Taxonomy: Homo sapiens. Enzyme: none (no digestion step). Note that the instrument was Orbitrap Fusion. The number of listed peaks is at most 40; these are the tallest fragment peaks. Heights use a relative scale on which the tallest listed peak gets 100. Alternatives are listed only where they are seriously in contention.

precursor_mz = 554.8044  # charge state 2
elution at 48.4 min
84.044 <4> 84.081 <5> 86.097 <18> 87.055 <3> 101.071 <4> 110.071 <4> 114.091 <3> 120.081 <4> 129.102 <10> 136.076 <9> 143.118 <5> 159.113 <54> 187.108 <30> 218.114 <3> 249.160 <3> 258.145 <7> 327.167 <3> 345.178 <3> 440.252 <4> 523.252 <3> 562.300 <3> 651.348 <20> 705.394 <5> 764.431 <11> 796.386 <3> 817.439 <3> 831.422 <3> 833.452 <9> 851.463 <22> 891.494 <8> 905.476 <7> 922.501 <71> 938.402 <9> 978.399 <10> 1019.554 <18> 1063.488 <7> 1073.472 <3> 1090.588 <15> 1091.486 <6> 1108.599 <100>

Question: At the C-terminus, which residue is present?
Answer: Alanine (A)

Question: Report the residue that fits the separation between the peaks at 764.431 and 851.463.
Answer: The interval measures 87.032 and matches serine (S), residue mass 87.032.

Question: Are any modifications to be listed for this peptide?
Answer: The answer is no.

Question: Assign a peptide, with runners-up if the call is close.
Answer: SVASIKTGFQA
Chance of being right: 99%

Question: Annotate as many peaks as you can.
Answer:
| m/z | ion |
|---|---|
| 84.044 | immonium Q-NH3 |
| 84.081 | immonium K-NH3 |
| 86.097 | immonium L/I |
| 101.071 | immonium Q |
| 120.081 | immonium F |
| 159.113 | a2 |
| 187.108 | b2 |
| 218.114 | y2 |
| 258.145 | b3 |
| 327.167 | b4-H2O |
| 345.178 | b4 |
| 440.252 | b5-H2O |
| 523.252 | y5 |
| 651.348 | y6 |
| 764.431 | y7 |
| 833.452 | y8-H2O |
| 851.463 | y8 |
| 891.494 | b9 |
| 905.476 | y9-NH3 |
| 922.501 | y9 |
| 1019.554 | b10 |
| 1108.599 | precursor |

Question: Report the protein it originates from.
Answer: Eukaryotic translation initiation factor 2 subunit 2 (EIF2S2, P20042), residues 310 to 320.

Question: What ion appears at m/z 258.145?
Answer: m/z 258.145 is b3: the first 3 residues (SVA), charge 1+.